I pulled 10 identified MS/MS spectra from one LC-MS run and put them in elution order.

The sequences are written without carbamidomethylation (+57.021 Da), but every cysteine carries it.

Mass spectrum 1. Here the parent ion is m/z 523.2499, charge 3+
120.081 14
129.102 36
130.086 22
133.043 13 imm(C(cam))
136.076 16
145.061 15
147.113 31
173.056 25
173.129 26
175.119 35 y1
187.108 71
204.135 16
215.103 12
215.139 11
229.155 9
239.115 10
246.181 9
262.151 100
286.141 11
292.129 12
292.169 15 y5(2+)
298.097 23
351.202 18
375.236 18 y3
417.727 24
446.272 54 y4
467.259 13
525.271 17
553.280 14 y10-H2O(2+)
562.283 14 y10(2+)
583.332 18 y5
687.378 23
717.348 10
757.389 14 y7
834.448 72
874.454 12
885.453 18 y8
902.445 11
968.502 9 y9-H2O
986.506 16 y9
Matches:
  [Acetyl]-ELCHTQSSHASLR (confident, 99%)
Precursor mass error: +4.4 ppm

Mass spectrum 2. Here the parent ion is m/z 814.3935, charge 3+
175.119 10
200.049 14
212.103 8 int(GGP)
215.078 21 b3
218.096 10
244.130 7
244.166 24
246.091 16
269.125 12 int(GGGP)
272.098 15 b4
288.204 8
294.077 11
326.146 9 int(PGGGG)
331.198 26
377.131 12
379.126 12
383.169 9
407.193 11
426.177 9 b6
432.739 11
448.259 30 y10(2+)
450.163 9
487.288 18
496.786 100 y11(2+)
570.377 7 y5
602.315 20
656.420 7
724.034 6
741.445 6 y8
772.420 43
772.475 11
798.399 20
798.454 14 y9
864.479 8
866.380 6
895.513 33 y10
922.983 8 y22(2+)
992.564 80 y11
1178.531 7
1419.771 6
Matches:
  [Carbamyl]-GGGGPGGGGPGGGSAGGPSQPPGGGGPGIRK (probable, 90%)
Precursor mass error: -0.2 ppm

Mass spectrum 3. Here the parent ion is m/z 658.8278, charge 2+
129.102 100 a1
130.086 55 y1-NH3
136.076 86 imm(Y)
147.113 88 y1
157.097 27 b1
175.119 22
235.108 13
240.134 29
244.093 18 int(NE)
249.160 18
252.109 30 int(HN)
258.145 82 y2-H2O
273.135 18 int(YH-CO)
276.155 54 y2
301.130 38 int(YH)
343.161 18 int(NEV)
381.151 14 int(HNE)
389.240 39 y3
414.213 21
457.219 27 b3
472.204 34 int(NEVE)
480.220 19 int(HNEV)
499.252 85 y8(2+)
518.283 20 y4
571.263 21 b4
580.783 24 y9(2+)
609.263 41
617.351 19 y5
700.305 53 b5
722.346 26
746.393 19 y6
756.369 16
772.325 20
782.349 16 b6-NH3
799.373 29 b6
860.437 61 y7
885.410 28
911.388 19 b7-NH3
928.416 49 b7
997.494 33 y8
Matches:
  [Carbamyl]-LYHNEVEIEK (confident, 99%)
Precursor mass error: +0.2 ppm

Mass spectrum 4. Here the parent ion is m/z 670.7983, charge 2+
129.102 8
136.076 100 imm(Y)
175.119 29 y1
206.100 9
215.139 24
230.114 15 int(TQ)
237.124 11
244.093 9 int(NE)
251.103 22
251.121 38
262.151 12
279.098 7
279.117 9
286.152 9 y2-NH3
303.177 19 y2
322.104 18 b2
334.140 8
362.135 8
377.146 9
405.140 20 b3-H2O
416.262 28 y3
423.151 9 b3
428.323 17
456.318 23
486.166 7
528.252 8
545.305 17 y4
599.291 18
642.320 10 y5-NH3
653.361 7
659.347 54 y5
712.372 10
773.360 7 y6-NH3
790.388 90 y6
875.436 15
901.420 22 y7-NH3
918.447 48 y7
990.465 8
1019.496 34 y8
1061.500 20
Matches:
  [Carbamyl]-DYTQMNELQR (confident, 99%)
Precursor mass error: -0.5 ppm
Likely also present: MFADYLAHESR/2 at m/z 670.31, with y2 (262.151), b2 (279.117), y4 (528.252), y5 (599.291), y6 (712.372), y7 (875.436), y8 (990.465), y9 (1061.500)

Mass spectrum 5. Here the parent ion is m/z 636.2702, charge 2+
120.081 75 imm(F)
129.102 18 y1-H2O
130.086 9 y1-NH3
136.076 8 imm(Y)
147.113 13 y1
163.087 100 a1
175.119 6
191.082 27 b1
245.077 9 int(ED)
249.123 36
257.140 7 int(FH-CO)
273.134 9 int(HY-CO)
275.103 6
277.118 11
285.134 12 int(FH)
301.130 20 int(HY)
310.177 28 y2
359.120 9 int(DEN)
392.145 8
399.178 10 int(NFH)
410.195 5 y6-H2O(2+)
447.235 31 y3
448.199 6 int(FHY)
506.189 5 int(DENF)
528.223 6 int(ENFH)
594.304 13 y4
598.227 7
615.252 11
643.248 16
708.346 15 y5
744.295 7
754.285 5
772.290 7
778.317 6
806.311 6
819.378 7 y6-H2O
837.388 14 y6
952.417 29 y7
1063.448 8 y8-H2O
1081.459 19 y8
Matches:
  [Carbamyl]-FEDENFHYK (confident, 99%)
Precursor mass error: +0.3 ppm

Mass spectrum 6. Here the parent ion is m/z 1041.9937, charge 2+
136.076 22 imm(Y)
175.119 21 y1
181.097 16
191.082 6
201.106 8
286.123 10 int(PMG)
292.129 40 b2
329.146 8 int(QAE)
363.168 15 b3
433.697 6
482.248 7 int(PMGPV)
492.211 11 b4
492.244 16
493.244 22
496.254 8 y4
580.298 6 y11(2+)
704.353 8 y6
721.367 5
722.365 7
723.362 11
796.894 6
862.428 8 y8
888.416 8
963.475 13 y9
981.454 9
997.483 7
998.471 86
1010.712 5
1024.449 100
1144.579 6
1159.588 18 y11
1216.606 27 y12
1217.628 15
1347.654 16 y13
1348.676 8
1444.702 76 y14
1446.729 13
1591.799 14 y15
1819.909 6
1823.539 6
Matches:
  YQAEFPMGPVTSAHAGTYR (confident, 99%)
Precursor mass error: +4.8 ppm

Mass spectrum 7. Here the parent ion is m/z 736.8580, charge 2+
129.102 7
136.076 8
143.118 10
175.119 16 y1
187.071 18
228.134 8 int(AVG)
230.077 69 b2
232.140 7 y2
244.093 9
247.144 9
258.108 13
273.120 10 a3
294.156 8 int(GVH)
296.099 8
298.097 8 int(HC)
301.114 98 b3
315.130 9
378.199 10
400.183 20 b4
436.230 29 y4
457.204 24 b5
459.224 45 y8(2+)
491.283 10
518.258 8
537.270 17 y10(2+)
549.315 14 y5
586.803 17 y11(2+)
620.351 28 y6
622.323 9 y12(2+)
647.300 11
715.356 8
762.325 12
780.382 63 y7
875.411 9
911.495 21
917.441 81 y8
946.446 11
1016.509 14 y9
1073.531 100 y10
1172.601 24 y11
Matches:
  [Carbamyl]-GEAVGVHCALGFGR (confident, 99%)
Precursor mass error: +1.6 ppm
Likely also present: GLINEALDEGDAQK/2 at m/z 736.87, with y5 (518.258), y6 (647.300), y7 (762.325), y8 (875.411), y9 (946.446)

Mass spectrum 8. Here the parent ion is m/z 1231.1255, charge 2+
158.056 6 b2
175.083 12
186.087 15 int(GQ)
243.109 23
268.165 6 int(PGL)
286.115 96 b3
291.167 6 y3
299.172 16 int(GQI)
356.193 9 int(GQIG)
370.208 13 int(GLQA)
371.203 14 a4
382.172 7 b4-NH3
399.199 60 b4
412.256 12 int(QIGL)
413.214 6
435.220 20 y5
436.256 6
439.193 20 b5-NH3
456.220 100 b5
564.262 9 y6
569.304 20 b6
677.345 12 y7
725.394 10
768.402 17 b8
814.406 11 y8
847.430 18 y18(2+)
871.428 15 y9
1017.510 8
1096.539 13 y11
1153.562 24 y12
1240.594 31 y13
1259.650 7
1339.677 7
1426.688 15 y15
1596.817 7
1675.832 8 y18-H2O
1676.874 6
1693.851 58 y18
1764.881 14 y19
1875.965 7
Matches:
  [Carbamyl]-GGQIGLQAPGLSVSGPQGHLESGSGK (confident, 99%)
Precursor mass error: +0.3 ppm

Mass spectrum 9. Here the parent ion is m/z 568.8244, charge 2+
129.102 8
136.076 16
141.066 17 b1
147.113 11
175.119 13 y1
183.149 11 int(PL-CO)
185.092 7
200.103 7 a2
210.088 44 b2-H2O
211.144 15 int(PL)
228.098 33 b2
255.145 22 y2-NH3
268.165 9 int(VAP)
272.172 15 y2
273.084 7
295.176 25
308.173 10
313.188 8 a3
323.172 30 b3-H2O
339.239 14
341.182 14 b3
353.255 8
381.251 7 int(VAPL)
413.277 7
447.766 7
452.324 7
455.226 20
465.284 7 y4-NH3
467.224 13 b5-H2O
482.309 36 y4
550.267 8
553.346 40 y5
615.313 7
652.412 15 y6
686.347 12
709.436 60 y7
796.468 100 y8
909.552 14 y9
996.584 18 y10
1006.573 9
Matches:
  [Carbamyl]-PSLSGVAPLPR (confident, 99%)
Precursor mass error: -0.6 ppm

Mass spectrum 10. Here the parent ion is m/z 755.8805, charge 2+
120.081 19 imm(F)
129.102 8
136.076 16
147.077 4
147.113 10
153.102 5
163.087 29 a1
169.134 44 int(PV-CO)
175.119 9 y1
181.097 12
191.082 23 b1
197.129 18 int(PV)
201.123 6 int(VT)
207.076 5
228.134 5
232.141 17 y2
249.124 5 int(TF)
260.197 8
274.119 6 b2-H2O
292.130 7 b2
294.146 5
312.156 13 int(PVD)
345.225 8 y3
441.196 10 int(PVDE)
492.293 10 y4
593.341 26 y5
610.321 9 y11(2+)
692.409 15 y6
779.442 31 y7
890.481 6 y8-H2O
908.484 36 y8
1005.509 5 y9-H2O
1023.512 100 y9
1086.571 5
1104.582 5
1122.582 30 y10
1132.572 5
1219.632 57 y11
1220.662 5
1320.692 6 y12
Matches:
  [Carbamyl]-FTPVDESVTFIGR (confident, 99%)
Precursor mass error: +0.1 ppm

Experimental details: Material from Homo sapiens was analysed. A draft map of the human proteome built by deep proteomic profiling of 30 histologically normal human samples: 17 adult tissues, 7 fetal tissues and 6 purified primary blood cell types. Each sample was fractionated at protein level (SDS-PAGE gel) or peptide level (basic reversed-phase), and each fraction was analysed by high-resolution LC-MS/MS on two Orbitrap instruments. Sample conditions: clinical group: histologically normal; time: adult; material: monocytes; extract: basic reversed-phase peptide fractionation; method: basic reversed-phase fractionation, LTQ Orbitrap Elite; fraction: 27. Peptides were produced with trypsin as the protease. How were the ions fragmented? By HCD.